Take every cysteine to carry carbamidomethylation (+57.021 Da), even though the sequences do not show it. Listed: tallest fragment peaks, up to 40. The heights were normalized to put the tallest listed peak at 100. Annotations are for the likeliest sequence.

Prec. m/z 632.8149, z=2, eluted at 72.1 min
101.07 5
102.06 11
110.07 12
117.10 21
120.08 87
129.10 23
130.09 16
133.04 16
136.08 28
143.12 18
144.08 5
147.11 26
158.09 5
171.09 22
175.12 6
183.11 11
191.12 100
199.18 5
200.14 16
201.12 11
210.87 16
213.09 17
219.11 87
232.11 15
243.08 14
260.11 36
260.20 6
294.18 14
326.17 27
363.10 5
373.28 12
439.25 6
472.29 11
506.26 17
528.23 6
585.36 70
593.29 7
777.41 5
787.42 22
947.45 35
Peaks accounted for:
y1 +K	147.11
y2 +I	260.20
y3 +L	373.28
y5 +PD	585.36
y7 +SD	787.42
y8 +C	947.45
b2 +AF	219.11
y1-H2O	129.10
y1-NH3	130.09
a2	191.12
int DP	213.09
int VC-CO	232.11
int VC	260.11
int PDL	326.17
int CSD	363.10
int PDLI	439.25
F immonium	120.08
C(cam) immonium	133.04
Putative peptide: AFVCSDPDLIK
Assignment confidence: very strong, 99%
Modified residues: only the fixed ones; Calculated monoisotopic mass: 1263.6169 Da; Error: -1.3 ppm; Backbone bonds with an ion: 7 of 10; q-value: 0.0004; Precursor neutral mass: 1263.615 Da

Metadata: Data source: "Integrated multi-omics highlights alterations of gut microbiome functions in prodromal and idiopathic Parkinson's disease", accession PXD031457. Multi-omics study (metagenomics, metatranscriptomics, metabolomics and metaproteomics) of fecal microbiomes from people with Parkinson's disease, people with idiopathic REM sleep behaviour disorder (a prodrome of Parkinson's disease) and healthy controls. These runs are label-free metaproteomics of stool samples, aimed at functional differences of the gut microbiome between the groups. The sample: organism: human gut metagenome; material: feces. Proteolysis: trypsin. MS instrument: Q Exactive HF.